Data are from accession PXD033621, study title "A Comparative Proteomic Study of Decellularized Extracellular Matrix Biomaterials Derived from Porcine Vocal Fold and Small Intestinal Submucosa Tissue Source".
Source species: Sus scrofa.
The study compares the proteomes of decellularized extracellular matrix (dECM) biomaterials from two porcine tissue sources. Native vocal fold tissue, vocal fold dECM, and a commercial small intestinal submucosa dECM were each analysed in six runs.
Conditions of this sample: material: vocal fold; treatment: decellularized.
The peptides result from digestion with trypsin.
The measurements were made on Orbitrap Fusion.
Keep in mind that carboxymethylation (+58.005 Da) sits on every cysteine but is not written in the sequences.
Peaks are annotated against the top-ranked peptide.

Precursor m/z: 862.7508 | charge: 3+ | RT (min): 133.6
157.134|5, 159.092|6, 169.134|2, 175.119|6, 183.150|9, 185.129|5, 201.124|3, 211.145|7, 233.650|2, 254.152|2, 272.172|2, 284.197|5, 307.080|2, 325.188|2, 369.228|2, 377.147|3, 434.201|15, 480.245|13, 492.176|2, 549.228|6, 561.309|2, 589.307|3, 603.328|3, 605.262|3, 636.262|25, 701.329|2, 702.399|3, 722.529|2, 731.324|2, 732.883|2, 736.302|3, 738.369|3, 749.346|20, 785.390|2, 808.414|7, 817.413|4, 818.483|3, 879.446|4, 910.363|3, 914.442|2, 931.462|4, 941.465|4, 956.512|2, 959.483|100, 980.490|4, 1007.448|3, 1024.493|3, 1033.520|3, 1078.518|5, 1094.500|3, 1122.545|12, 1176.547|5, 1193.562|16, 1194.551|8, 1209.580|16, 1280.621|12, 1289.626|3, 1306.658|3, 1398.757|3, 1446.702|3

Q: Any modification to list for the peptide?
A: Modifications to report: none.

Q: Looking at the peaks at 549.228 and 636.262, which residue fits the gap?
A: The spacing of 87.034 matches serine (S), whose residue mass is 87.032.

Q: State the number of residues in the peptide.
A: Residue count: 24.

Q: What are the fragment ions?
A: y1 +R = 175.12 | y4 +SGD = 434.20 | y5 +D = 549.23 | y6 +S = 636.26 | y7 +I = 749.35 | y9 +PL = 959.48 | y9^2+ = 480.25 | y10 +Y = 1122.55 | y11 +S = 1209.58 | y12 +A = 1280.62 | b2 +AL = 185.13 | b3 +V = 284.20 | b6 +SSM = 589.31 | b7 +L = 702.40 | b8 +D = 817.41 | b9 +N = 931.46 | b10 +F = 1078.52 | b11 +D = 1193.56 | b12 +I = 1306.66 | y7-H2O = 731.32 | y9-H2O = 941.47 | b9-NH3 = 914.44 | b11-NH3 = 1176.55 | b12-NH3 = 1289.63 | b14-H2O = 1446.70 | a2 = 157.13 | a6 = 561.31 | PL-CO internal = 183.15 | IS internal = 201.12 | PL internal = 211.15 | DNF internal = 377.15 | DNFD internal = 492.18

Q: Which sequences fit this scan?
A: ALVSSMLDNFDIASYPLISDSGDR (confidence 0.99)